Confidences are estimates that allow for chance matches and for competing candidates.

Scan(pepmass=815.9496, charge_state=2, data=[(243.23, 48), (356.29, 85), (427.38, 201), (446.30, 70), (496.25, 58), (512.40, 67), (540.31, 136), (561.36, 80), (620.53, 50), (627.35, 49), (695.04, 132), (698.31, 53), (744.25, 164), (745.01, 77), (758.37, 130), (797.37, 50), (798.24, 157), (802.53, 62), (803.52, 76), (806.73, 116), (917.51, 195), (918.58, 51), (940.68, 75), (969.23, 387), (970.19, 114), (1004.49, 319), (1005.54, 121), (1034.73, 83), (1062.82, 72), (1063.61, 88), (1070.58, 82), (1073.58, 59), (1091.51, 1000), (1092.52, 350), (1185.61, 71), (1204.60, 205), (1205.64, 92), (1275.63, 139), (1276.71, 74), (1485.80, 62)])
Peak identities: y(4) at 446.30, y(5) +D at 561.36, y(7) +QI at 802.53, y(8) +D at 917.51, y(9) +S at 1004.49, y(10) +S at 1091.51, y(11) +I at 1204.60, y(12) +A at 1275.63, y(13) 2+ +I at 695.04, b(3) +LEI at 356.29, b(4) +A at 427.38, b(5) +I at 540.31, b(6) +S at 627.35, b(10) at 1070.58, b(11) +D at 1185.61, y(10)-H2O at 1073.58, a(5) at 512.40, precursor-H2O 2+ at 806.73, y(8) isotope at 918.58, y(9) isotope at 1005.54, y(10) isotope at 1092.52, y(11) isotope at 1205.64, y(12) isotope at 1276.71
Candidates:
#1 LEIAISSDQIDSVIK - high, 99%
Theoretical neutral mass: 1629.8825 Da | Error: +1.3 ppm | Share of listed intensity explained: 68% | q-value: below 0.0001 | Residues the ladder does not order: L1-E2, Q9-I10, S12-K15

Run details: Organisms in this study: Bathymodiolus thermophilus and Bathymodiolus azoricus. Sample conditions: material: gill tissue. Protein cleavage by trypsin. Fragment tolerance: 0.5 m/z.